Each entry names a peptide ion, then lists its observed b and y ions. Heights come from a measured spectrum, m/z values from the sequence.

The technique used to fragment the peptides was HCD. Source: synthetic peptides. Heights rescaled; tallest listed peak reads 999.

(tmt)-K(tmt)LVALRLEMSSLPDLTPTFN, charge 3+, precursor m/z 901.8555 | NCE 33
> MZ=133.061|INT=60 = y1
> MZ=280.129|INT=280 = y2
> MZ=381.177|INT=40 = y3
> MZ=478.230|INT=679 = y4
> MZ=579.277|INT=70 = y5
> MZ=587.428|INT=40 = b1
> MZ=691.468|INT=50 = b8 2+
> MZ=756.989|INT=60 = b9 2+
> MZ=799.581|INT=20 = b3
> MZ=800.505|INT=20 = b10 2+
> MZ=844.021|INT=290 = b11 2+
> MZ=900.563|INT=609 = b12 2+
> MZ=904.441|INT=30 = y8
> MZ=1006.603|INT=999 = b14 2+
> MZ=1063.145|INT=420 = b15 2+
> MZ=1113.668|INT=789 = b16 2+
> MZ=1212.719|INT=40 = b18 2+

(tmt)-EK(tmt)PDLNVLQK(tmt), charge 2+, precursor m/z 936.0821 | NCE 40
> MZ=359.213|INT=340 = b1
> MZ=376.276|INT=619 = y1
> MZ=504.334|INT=470 = y2
> MZ=521.321|INT=50 = b5 2+
> MZ=578.350|INT=470 = y8 2+
> MZ=617.418|INT=400 = y3
> MZ=627.877|INT=150 = b7 2+
> MZ=684.419|INT=50 = b8 2+
> MZ=716.471|INT=889 = b2
> MZ=748.448|INT=20 = b9 2+
> MZ=756.979|INT=80 = y9 2+
> MZ=813.523|INT=80 = b3
> MZ=830.530|INT=190 = y5
> MZ=928.550|INT=859 = b4
> MZ=943.614|INT=320 = y6
> MZ=1041.635|INT=150 = b5
> MZ=1058.641|INT=80 = y7
> MZ=1155.693|INT=999 = y8
> MZ=1254.746|INT=240 = b7
> MZ=1367.830|INT=120 = b8
> MZ=1495.888|INT=80 = b9
> MZ=1512.951|INT=50 = y9

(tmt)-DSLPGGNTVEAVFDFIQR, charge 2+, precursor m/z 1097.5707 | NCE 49
> MZ=175.119|INT=260 = y1
> MZ=303.178|INT=60 = y2
> MZ=345.197|INT=999 = b1
> MZ=416.262|INT=30 = y3
> MZ=432.229|INT=679 = b2
> MZ=545.313|INT=330 = b3
> MZ=563.330|INT=260 = y4
> MZ=642.366|INT=20 = b4
> MZ=678.357|INT=20 = y5
> MZ=699.387|INT=50 = b5
> MZ=756.409|INT=60 = b6
> MZ=825.425|INT=20 = y6
> MZ=870.452|INT=80 = b7
> MZ=971.500|INT=30 = b8
> MZ=995.531|INT=20 = y8
> MZ=1199.611|INT=10 = b10

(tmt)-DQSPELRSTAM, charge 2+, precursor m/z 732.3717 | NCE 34
> MZ=150.058|INT=170 = y1
> MZ=221.095|INT=170 = y2
> MZ=345.197|INT=839 = b1
> MZ=409.175|INT=20 = y4
> MZ=473.256|INT=430 = b2
> MZ=528.288|INT=360 = b7 2+
> MZ=560.288|INT=779 = b3
> MZ=565.276|INT=90 = y5
> MZ=571.804|INT=60 = b8 2+
> MZ=622.328|INT=130 = b9 2+
> MZ=657.341|INT=40 = b4
> MZ=657.846|INT=110 = b10 2+
> MZ=678.360|INT=639 = y6
> MZ=786.383|INT=999 = b5
> MZ=807.403|INT=30 = y7
> MZ=899.467|INT=210 = b6
> MZ=904.456|INT=240 = y8
> MZ=991.488|INT=160 = y9
> MZ=1119.546|INT=430 = y10

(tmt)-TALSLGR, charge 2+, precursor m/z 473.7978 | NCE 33
> MZ=175.119|INT=869 = y1
> MZ=232.140|INT=60 = y2
> MZ=331.218|INT=280 = b1
> MZ=345.224|INT=40 = y3
> MZ=402.255|INT=220 = b2
> MZ=432.257|INT=140 = y4
> MZ=515.339|INT=440 = b3
> MZ=545.341|INT=170 = y5
> MZ=602.371|INT=999 = b4
> MZ=616.378|INT=380 = y6
> MZ=715.455|INT=400 = b5
> MZ=772.477|INT=509 = b6

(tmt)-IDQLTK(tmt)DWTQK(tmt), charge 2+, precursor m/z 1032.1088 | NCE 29
> MZ=343.254|INT=190 = b1
> MZ=376.276|INT=350 = y1
> MZ=458.281|INT=629 = b2
> MZ=504.334|INT=150 = y2
> MZ=586.340|INT=120 = b3
> MZ=605.382|INT=190 = y3
> MZ=632.377|INT=40 = y6 2+
> MZ=636.882|INT=200 = b7 2+
> MZ=682.901|INT=60 = y7 2+
> MZ=699.424|INT=110 = b4
> MZ=791.461|INT=899 = y4
> MZ=800.472|INT=60 = b5
> MZ=803.472|INT=999 = y9 2+
> MZ=844.475|INT=130 = b10 2+
> MZ=860.985|INT=220 = y10 2+
> MZ=906.488|INT=140 = y5
> MZ=1157.729|INT=60 = b6
> MZ=1272.756|INT=539 = b7
> MZ=1364.794|INT=60 = y7
> MZ=1605.937|INT=100 = y9
> MZ=1687.942|INT=40 = b10

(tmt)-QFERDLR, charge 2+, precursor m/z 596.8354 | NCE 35
> MZ=175.119|INT=190 = y1
> MZ=288.203|INT=999 = y2
> MZ=358.229|INT=60 = b1
> MZ=403.230|INT=50 = y3
> MZ=453.238|INT=50 = b5 2+
> MZ=505.297|INT=20 = b2
> MZ=509.780|INT=30 = b6 2+
> MZ=559.331|INT=50 = y4
> MZ=634.340|INT=60 = b3
> MZ=790.441|INT=30 = b4
> MZ=835.442|INT=10 = y6
> MZ=905.468|INT=460 = b5

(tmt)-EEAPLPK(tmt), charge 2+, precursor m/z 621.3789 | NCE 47
> MZ=359.213|INT=350 = b1
> MZ=376.276|INT=340 = y1
> MZ=473.328|INT=999 = y2
> MZ=488.255|INT=649 = b2
> MZ=559.292|INT=380 = b3
> MZ=586.413|INT=30 = y3
> MZ=656.345|INT=190 = b4
> MZ=683.465|INT=80 = y4
> MZ=754.502|INT=20 = y5
> MZ=769.429|INT=90 = b5

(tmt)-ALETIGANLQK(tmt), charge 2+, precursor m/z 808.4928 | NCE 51
> MZ=301.207|INT=999 = b1
> MZ=376.276|INT=140 = y1
> MZ=414.291|INT=420 = b2
> MZ=504.334|INT=50 = y2
> MZ=543.334|INT=569 = b3
> MZ=644.382|INT=250 = b4
> MZ=757.466|INT=40 = b5
> MZ=814.487|INT=80 = b6
> MZ=885.524|INT=10 = b7
> MZ=999.567|INT=10 = b8

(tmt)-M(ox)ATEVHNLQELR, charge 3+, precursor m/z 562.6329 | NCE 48
> MZ=175.119|INT=999 = y1
> MZ=288.203|INT=999 = y2
> MZ=377.206|INT=240 = b1
> MZ=417.246|INT=140 = y3
> MZ=448.243|INT=170 = b2
> MZ=455.249|INT=110 = y7 2+
> MZ=457.734|INT=60 = b6 2+
> MZ=514.755|INT=40 = b7 2+
> MZ=545.304|INT=230 = y4
> MZ=549.290|INT=130 = b3
> MZ=658.388|INT=380 = y5
> MZ=678.333|INT=490 = b4
> MZ=756.390|INT=80 = b11 2+
> MZ=772.431|INT=639 = y6
> MZ=777.401|INT=130 = b5
> MZ=909.490|INT=210 = y7
> MZ=1008.559|INT=30 = y8

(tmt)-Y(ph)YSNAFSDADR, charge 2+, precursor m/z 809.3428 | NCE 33
> MZ=175.119|INT=879 = y1
> MZ=290.146|INT=60 = y2
> MZ=361.183|INT=999 = y3
> MZ=473.200|INT=260 = b1
> MZ=476.210|INT=60 = y4
> MZ=563.242|INT=140 = y5
> MZ=636.263|INT=120 = b2
> MZ=710.310|INT=110 = y6
> MZ=723.295|INT=70 = b3
> MZ=781.348|INT=110 = y7
> MZ=837.338|INT=200 = b4
> MZ=895.390|INT=60 = y8
> MZ=908.375|INT=310 = b5
> MZ=982.422|INT=110 = y9
> MZ=1055.444|INT=160 = b6
> MZ=1142.476|INT=20 = b7
> MZ=1145.486|INT=170 = y10
> MZ=1257.503|INT=350 = b8
> MZ=1328.540|INT=30 = b9
> MZ=1443.567|INT=250 = b10

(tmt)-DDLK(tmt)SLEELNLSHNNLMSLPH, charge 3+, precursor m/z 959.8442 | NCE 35
> MZ=156.077|INT=609 = y1
> MZ=253.130|INT=999 = y2
> MZ=345.197|INT=120 = b1
> MZ=453.246|INT=50 = y4
> MZ=460.224|INT=150 = b2
> MZ=465.787|INT=50 = b4 2+
> MZ=509.303|INT=40 = b5 2+
> MZ=565.845|INT=60 = b6 2+
> MZ=630.366|INT=110 = b7 2+
> MZ=694.887|INT=270 = b8 2+
> MZ=751.429|INT=190 = b9 2+
> MZ=808.451|INT=390 = b10 2+
> MZ=864.993|INT=270 = b11 2+
> MZ=908.509|INT=290 = b12 2+
> MZ=977.038|INT=60 = b13 2+
> MZ=1034.060|INT=160 = b14 2+
> MZ=1091.081|INT=270 = b15 2+
> MZ=1147.623|INT=140 = b16 2+
> MZ=1213.144|INT=110 = b17 2+
> MZ=1256.660|INT=60 = b18 2+

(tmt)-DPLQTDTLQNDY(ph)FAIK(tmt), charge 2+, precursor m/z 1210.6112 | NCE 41
> MZ=345.197|INT=999 = b1
> MZ=376.276|INT=649 = y1
> MZ=442.250|INT=150 = b2
> MZ=489.360|INT=240 = y2
> MZ=555.334|INT=200 = b3
> MZ=560.397|INT=180 = y3
> MZ=683.393|INT=190 = b4
> MZ=707.465|INT=100 = y4
> MZ=784.440|INT=40 = b5
> MZ=899.467|INT=220 = b6
> MZ=950.495|INT=50 = y5
> MZ=1000.515|INT=90 = b7
> MZ=1065.522|INT=30 = y6
> MZ=1113.599|INT=40 = b8
> MZ=1179.565|INT=20 = y7
> MZ=1241.657|INT=20 = b9
> MZ=1470.727|INT=20 = b11

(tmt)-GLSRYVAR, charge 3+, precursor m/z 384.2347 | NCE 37
> MZ=175.119|INT=999 = y1
> MZ=246.156|INT=490 = y2
> MZ=287.192|INT=549 = b1
> MZ=322.208|INT=579 = b4 2+
> MZ=332.698|INT=40 = y5 2+
> MZ=345.224|INT=639 = y3
> MZ=376.214|INT=140 = y6 2+
> MZ=400.276|INT=599 = b2
> MZ=403.740|INT=220 = b5 2+
> MZ=432.756|INT=80 = y7 2+
> MZ=453.274|INT=140 = b6 2+
> MZ=487.308|INT=280 = b3
> MZ=508.288|INT=759 = y4
> MZ=751.421|INT=10 = y6